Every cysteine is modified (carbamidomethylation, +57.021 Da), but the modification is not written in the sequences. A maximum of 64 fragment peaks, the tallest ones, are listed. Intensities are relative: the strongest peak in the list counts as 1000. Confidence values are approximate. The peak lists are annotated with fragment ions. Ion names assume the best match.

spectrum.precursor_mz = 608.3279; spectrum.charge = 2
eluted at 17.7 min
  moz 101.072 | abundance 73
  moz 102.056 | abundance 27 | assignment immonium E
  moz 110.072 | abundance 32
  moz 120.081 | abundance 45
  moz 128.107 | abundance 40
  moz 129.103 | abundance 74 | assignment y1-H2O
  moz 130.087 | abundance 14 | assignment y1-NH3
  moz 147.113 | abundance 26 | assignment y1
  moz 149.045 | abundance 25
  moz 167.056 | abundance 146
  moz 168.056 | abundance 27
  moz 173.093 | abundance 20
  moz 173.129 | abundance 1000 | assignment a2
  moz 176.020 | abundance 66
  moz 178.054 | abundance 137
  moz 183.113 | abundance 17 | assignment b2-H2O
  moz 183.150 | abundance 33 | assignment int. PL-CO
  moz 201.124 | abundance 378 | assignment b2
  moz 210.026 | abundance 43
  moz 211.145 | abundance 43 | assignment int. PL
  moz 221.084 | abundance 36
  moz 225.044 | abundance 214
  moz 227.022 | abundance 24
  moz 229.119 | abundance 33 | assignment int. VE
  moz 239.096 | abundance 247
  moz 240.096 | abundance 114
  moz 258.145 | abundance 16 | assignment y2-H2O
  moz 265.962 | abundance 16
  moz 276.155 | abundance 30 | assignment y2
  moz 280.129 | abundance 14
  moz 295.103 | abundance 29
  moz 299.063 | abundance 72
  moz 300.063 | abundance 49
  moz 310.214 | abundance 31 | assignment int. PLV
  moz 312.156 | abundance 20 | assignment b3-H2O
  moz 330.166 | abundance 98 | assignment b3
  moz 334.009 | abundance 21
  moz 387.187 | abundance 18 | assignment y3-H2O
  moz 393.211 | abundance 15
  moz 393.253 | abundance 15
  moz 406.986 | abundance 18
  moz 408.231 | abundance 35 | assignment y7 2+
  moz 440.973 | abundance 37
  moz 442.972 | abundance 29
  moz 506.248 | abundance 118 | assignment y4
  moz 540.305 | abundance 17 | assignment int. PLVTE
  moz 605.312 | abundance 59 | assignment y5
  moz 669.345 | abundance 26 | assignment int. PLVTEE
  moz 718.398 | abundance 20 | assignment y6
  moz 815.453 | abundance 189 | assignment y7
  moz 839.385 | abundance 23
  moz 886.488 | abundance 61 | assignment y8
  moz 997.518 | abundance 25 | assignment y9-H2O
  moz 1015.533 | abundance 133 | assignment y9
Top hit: TVEAPLVTEEK - confident, 99%
PTMs: none; Formula: C53H90N12O20; Bonds covered: 8 of 10; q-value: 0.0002; Taxon: Homo sapiens; Precursor neutral mass: 1214.641 Da; Order not shown by the fragments: T1-V2, T8-E9

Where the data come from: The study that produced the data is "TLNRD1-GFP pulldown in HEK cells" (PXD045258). The sample was obtained from Homo sapiens. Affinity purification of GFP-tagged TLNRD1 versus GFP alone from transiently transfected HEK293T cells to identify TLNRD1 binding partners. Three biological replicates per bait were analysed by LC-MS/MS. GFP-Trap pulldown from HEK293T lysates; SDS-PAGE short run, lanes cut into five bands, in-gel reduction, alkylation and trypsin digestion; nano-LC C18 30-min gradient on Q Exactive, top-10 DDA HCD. Digested with trypsin. MS2 spectra: HCD, acquired on Orbitrap Fusion Lumos.